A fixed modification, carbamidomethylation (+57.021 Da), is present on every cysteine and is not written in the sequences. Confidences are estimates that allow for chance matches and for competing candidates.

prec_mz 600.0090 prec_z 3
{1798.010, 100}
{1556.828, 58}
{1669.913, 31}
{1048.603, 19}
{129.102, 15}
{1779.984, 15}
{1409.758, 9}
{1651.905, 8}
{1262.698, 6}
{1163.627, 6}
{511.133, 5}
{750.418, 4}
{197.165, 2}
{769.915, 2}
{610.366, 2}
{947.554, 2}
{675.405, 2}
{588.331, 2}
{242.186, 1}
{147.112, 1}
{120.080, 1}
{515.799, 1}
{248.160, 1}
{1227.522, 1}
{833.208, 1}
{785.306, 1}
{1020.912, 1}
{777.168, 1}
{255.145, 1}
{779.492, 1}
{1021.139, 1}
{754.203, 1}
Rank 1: KLFFVDTGSKEKGLTK, probability 0.99
Calculated mass: 1797.0036 Da
Explained intensity: 89%
Backbone bonds with an ion: 10 of 15
From protein: Ribosome biogenesis protein NOP53 (NOP53, Q9NZM5)
Location: 85-100
Taxon: Homo sapiens
Neutral mass: 1797.005 Da
Order taken from the database: G8-K10, E11-L14
Interpreted peaks: y1 at 147.112; y2 at 248.160; y6 at 675.405; y9 at 947.554; y10 at 1048.603; y11 at 1163.627; y12 at 1262.698; y13 at 1409.758; y14 at 1556.828; y15 at 1669.913; b2 at 242.186; b6 at 750.418; b15 at 1651.905; y1-H2O at 129.102; y10-H2O++ at 515.799; y14-H2O++ at 769.915; parent at 1798.010; Imm-F at 120.080

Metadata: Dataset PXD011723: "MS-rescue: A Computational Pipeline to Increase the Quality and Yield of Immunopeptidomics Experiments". Material from Homo sapiens was analysed. Immunopeptidomics of the Jurkat T-cell leukemia line, in which HLA class I peptides were isolated after cell lysis with different detergents at concentrations above or below their critical micelle concentration. The data serve to test a computational pipeline that refines peptide-spectrum assignment using the HLA allele binding specificities of the cell line. Digestion: none; peptides measured without protease treatment. The instrument used was Orbitrap Fusion Lumos.